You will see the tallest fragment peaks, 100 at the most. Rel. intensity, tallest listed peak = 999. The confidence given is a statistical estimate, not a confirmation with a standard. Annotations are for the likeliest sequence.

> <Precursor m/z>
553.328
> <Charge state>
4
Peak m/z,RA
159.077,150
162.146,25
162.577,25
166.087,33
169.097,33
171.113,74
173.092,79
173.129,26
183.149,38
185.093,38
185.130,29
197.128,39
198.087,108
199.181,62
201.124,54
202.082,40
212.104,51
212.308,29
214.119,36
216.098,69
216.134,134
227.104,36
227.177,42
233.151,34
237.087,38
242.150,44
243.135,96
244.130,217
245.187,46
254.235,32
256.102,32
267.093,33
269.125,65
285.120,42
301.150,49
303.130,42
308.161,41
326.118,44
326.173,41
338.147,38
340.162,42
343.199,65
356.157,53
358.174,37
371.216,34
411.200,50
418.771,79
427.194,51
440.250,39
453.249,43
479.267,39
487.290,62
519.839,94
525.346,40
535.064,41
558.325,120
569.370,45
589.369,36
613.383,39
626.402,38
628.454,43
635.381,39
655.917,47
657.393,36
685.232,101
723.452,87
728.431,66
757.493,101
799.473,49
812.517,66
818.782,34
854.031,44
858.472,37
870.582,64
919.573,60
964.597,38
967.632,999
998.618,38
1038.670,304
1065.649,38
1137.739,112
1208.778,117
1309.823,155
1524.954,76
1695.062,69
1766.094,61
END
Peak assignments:
ion	m/z
y2 +LL	245.187
y5 +RVK	628.454
y6 +E	757.493
y7 +I	870.582
y8 +P	967.632
y9 +A	1038.670
y9++	519.839
y10 +V	1137.739
y10++	569.370
y11 +A	1208.778
y12 +T	1309.823
y14 +SK	1524.954
y15++ +V	812.517
y16 +A	1695.062
y17 +A	1766.094
y17+++	589.369
b2 +AS	159.077
b3 +G	216.098
y2-H2O	227.177
b3-H2O	198.087
b5-H2O	356.157
b6-H2O	427.194
internal AP	169.097
internal AV	171.113
internal TA	173.092
internal SGG	202.082
internal AAA	214.119
internal SK	216.134
internal AAV	242.150
internal IE	243.135
internal TAA	244.130
internal GTAA	301.150
internal SGGT	303.130
internal TAVA	343.199
internal PIERVK	723.452
ID: ASGGTAAAVSKTAVAPIERVKLL [almost certain, 99%]
Modified residues: none | Chemical formula: C97H172N28O30 | Theoretical neutral mass: 2209.2794 Da | Explained intensity: 63% | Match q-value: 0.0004 | Order taken from the database: A1-S2, G4-A6, S10-K11, R19-K21

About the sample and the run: In terms of species, the sample is from Caenorhabditis elegans. Peptides were generated by digestion with chymotrypsin.